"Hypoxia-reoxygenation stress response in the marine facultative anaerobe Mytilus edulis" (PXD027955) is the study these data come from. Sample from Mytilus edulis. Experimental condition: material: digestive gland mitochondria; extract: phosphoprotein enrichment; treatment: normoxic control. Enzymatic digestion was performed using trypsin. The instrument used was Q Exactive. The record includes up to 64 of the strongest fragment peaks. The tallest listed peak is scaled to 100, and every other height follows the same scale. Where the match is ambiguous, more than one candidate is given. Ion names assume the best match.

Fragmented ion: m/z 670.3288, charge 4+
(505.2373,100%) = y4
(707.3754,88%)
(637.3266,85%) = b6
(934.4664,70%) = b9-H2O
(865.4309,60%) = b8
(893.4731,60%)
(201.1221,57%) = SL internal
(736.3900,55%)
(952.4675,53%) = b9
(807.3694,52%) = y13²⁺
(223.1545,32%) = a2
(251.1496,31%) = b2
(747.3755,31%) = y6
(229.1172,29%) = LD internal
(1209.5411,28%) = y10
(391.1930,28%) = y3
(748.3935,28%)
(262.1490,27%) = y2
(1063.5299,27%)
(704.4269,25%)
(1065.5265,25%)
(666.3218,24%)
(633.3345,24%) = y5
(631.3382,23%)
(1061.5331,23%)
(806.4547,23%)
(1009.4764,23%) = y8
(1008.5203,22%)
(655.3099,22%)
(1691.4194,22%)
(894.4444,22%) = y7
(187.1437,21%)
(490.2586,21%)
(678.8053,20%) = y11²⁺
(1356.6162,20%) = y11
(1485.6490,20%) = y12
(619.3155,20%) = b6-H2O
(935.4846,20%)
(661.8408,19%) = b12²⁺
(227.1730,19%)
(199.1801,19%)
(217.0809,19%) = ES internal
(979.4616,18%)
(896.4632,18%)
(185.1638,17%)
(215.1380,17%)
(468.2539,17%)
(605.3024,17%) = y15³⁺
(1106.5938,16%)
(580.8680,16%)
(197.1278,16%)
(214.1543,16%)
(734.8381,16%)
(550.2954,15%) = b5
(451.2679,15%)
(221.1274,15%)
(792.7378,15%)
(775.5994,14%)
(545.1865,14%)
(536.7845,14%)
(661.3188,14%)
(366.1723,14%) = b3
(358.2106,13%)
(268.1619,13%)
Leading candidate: HLDLASLDSIKEFAEDFNKNESR
Certainty: 0.99
Close rivals: none close
Mods: none | Theoretical neutral mass: 2677.2984 Da | Mass error: -4.6 ppm | Share of listed intensity explained: 52% | Cleavages seen: 17 of 22 | Protein's organism: Mytilus edulis | Precursor neutral mass: 2677.286 Da